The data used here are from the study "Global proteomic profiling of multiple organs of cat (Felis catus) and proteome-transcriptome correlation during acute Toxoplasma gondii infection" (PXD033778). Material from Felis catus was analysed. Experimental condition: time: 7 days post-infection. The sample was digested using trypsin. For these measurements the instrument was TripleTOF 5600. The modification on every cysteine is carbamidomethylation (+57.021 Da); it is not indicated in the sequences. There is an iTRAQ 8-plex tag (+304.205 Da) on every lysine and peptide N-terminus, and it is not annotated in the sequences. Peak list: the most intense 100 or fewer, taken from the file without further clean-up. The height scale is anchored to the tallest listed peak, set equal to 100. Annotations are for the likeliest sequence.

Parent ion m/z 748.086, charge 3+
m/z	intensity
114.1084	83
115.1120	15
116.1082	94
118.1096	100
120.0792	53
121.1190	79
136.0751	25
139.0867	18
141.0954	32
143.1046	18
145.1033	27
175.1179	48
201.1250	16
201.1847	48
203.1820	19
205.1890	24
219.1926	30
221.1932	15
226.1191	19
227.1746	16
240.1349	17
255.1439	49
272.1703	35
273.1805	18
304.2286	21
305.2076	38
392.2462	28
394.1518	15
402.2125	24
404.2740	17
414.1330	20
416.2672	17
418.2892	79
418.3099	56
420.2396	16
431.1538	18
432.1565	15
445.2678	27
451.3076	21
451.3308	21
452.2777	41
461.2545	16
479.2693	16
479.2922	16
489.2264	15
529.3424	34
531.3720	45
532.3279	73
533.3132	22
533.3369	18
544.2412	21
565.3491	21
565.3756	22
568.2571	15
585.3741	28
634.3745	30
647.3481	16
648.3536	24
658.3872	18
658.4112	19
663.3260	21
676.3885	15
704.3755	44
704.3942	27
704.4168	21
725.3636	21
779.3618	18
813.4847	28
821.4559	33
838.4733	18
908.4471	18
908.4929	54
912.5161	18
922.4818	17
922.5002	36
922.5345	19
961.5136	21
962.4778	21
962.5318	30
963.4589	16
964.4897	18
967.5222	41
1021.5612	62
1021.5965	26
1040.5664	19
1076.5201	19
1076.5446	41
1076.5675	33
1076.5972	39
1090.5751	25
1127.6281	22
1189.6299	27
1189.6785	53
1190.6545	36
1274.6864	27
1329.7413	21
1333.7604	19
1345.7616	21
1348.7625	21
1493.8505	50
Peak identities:
114.1084 → tag reporter
115.1120 → tag reporter
116.1082 → tag reporter
118.1096 → tag reporter
121.1190 → tag reporter
136.0751 → imm(Y)
175.1179 → y1+
392.2462 → b1+
416.2672 → y3+
479.2693 → b2+
529.3424 → y4+
658.3872 → y5+
704.3942 → b4+
821.4559 → y6+
908.4929 → b6+
922.5002 → y7+
1021.5612 → y8+
1090.5751 → b8-H2O+
Top hit: SSPQFGVTLVTYELLQR [very strong, 99%]
Intensity explained: 27%; Bond coverage: 11 of 16; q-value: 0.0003; Protein's organism: Felis catus